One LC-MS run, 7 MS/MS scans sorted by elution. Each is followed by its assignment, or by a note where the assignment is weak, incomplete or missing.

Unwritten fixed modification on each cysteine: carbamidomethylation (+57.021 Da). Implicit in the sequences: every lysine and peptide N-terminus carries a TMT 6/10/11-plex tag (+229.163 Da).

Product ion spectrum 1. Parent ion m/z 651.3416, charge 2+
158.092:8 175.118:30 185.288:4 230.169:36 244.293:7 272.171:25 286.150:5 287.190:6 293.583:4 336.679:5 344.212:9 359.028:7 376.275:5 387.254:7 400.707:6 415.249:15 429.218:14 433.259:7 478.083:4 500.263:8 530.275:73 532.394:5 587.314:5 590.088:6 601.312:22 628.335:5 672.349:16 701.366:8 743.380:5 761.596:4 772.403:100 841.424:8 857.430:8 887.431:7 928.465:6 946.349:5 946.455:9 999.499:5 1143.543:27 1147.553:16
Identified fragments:
y1-NH3+: 158.092
y1+: 175.118
whole tag: 230.169
y3-NH3+: 286.150
b1+: 287.190
b2+: 344.212
a3+: 387.254
b3+: 415.249
b4+: 530.275
b5+: 601.312
b6+: 672.349
y9+: 701.366
b7+: 743.380
y10+: 772.403
b9+: 857.430
y11+: 887.431
b10+: 928.465
b11+: 999.499
Suggested sequence: GGAN[Deamidated]AAAGGAAAGR
How sure: very high, 99%
Chemical formula: C49[13C]4H89N18[15N]O19
Protein match: Uncharacterized protein (CHLRE_06g305000v5, A0A2K3DR79)
Protein's organism: Chlamydomonas reinhardtii

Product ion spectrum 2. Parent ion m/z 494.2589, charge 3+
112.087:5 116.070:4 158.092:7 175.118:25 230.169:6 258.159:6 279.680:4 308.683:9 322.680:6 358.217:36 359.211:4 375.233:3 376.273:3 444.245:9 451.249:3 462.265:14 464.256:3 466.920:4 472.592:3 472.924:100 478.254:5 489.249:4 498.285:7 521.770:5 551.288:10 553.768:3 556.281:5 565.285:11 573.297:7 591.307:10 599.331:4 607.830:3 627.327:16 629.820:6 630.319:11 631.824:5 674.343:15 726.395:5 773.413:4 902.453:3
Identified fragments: nothing assigned
Suggested sequence: no confident match

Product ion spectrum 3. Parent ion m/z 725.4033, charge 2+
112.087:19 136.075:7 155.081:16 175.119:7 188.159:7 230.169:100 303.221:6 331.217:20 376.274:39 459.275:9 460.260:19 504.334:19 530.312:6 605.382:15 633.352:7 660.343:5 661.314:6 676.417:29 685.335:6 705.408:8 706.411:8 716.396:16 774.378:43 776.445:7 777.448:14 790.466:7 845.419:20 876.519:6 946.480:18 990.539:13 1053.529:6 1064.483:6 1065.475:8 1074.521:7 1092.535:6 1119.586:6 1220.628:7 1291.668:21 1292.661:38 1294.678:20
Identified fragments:
whole tag: 230.169
a1+: 303.221
b1+: 331.217
y1+: 376.274
b2+: 460.260
y2+: 504.334
y3+: 605.382
b4+: 660.343
y4+: 676.417
precursor-H2O++: 716.396
b5+: 774.378
y5+: 790.466
b6+: 845.419
b7+: 946.480
y7+: 990.539
b8+: 1074.521
y8+: 1119.586
Suggested sequence: TQ[Deamidated]AENATQK
How sure: high, 95%
Chemical formula: C55[13C]8H106N14[15N]2O22
Protein match: Cilia- and flagella-associated protein 58 central coiled coil domain-containing protein (CHLRE_13g584400v5, A8HUA7)
Protein's organism: Chlamydomonas reinhardtii

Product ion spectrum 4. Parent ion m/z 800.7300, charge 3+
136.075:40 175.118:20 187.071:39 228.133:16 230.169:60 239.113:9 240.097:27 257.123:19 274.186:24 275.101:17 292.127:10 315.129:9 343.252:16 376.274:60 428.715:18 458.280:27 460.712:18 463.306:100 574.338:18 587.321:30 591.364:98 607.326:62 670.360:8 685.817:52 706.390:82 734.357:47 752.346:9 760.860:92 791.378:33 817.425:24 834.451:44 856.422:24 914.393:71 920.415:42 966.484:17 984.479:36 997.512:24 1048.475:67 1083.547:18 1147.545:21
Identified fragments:
imm. Y: 136.075
int. GE: 187.071
int. QV: 228.133
whole tag: 230.169
int. QQ: 257.123
int. QY: 292.127
int. GEQ: 315.129
b1+: 343.252
y1+: 376.274
b2+: 458.280
y2+: 463.306
y3-NH3+: 574.338
b3+: 587.321
y3+: 591.364
b4-CH4SO+: 670.360
y4+: 706.390
b4+: 734.357
b5+: 791.378
y5-NH3+: 817.425
y5+: 834.451
b6-CH4SO+: 856.422
b6+: 920.415
b7-CH4SO+: 984.479
y6+: 997.512
b7+: 1048.475
b8-CH4SO+: 1083.547
b8+: 1147.545
Suggested sequence: IDEM[Oxidation]GEQVQQYQN[Deamidated]QSK
How sure: very high, 98%
Chemical formula: C95[13C]8H164N24[15N]2O37S
Protein match: Dynein gamma chain, flagellar outer arm (ODA2, Q39575)
Protein's organism: Chlamydomonas reinhardtii

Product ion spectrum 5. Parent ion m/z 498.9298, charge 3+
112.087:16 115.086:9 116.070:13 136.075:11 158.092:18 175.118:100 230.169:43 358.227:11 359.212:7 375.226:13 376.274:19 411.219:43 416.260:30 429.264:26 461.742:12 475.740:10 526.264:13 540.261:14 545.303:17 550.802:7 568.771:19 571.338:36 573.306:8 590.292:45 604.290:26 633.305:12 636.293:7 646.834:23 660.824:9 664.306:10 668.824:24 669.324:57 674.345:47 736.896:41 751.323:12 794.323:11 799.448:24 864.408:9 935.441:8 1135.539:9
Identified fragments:
imm. R-NH3: 112.087
y1-NH3+: 158.092
y1+: 175.118
whole tag: 230.169
b2+: 358.227
y4+: 416.260
b3+: 429.264
y5+: 545.303
b5+: 571.338
y6+: 674.345
y7-NH3+: 794.323
Suggested sequence: GAAAALDEEGALR with a sodium ion in place of a proton (+21.982 Da); the site is not settled
How sure: high, 90%
Protein match: Cilia- and flagella-associated protein 46 (CFAP46, A8ICS9)
Protein's organism: Chlamydomonas reinhardtii

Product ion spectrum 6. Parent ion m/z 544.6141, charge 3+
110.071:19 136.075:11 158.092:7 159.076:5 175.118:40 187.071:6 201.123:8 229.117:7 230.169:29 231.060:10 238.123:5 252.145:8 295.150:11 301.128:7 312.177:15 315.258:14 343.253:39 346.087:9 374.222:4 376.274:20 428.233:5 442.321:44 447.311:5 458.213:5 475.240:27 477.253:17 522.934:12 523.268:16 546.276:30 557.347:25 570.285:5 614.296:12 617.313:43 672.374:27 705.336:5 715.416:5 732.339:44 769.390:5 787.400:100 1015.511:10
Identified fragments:
imm. H: 110.071
imm. Y: 136.075
y1-NH3+: 158.092
int. DA-CO: 159.076
y1+: 175.118
int. DA: 187.071
int. DL-CO: 201.123
int. DL: 229.117
whole tag: 230.169
int. N[Deamidated]D: 231.060
y3++: 238.123
y2-NH3+: 295.150
int. YH: 301.128
y2+: 312.177
a1+: 315.258
b1+: 343.253
int. N[Deamidated]DD: 346.087
b2+: 442.321
y3-NH3+: 458.213
y3+: 475.240
y4+: 546.276
b3+: 557.347
y5+: 617.313
b4+: 672.374
y6+: 732.339
b5-H2O+: 769.390
b5+: 787.400
b7+: 1015.511
Suggested sequence: IVN[Deamidated]DDLDAAYHR
How sure: very high, 99%
Chemical formula: C68[13C]4H111N18[15N]O24
Protein match: Guanylate kinase 1 (CHLRE_08g377350v5, A0A2K3DHS7)
Protein's organism: Chlamydomonas reinhardtii

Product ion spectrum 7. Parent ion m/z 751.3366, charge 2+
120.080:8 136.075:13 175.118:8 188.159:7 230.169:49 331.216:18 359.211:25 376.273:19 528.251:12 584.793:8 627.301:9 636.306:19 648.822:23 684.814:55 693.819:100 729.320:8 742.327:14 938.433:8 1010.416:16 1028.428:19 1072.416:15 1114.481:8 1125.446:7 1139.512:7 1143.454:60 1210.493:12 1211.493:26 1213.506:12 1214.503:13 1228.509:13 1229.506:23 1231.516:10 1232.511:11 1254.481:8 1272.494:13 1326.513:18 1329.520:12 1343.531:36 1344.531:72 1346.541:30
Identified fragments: nothing assigned
Suggested sequence: not identified

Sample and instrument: Sample source (organism): Chlamydomonas reinhardtii. The sample: method: TMT 6-plex, Q Exactive Plus. Protease used: trypsin. Tandem mass spectra were obtained by HCD.